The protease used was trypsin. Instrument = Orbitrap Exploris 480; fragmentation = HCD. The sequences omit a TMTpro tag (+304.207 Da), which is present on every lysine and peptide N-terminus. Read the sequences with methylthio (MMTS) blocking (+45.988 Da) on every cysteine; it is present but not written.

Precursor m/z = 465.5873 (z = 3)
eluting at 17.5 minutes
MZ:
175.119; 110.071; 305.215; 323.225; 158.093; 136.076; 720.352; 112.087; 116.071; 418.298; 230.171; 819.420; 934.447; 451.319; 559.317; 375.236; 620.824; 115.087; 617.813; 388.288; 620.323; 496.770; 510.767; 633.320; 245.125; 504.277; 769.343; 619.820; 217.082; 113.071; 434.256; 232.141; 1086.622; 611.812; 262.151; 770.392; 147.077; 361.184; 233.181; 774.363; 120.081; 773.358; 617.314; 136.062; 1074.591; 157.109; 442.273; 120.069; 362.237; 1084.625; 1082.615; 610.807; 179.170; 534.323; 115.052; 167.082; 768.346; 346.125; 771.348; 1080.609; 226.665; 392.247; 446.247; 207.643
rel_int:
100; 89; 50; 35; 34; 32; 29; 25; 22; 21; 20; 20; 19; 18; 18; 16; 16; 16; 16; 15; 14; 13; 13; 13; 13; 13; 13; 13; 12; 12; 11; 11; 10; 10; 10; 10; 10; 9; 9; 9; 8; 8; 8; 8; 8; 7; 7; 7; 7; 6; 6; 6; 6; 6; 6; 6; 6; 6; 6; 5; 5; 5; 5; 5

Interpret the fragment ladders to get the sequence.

The neutral mass of the precursor (m/z 465.5873, 3+) is 1393.740 Da.

Series: y; read from: C-terminus; start: water plus a proton (19.018):
y1 175.119: +156.101 = R
y2 262.151: +87.032 = S
y3 375.236: +113.085 = L/I
y4 504.277: +129.041 = E
y5 633.320: +129.043 = E
y6 720.352: +87.032 = S
y7 819.420: +99.068 = V
y8 934.447: +115.027 = D
The last y ion falls 460.30 short of MH+, which corresponds to R with the terminal +304.21

RDVSEELSR, calculated mass 1393.749 Da, is the peptide that was matched. These steps cannot tell L from I.

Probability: 0.99
Fragment matches:
112.087 Imm-R-NH3
157.109 y1-H2O
158.093 y1-NH3
175.119 y1
245.125 y2-NH3
262.151 y2
305.215 tag ion
346.125 internal-SEE
375.236 y3
446.247 b5 2+
504.277 y4
510.767 b6 2+
559.317 b2-NH3
633.320 y5
720.352 y6
819.420 y7
934.447 y8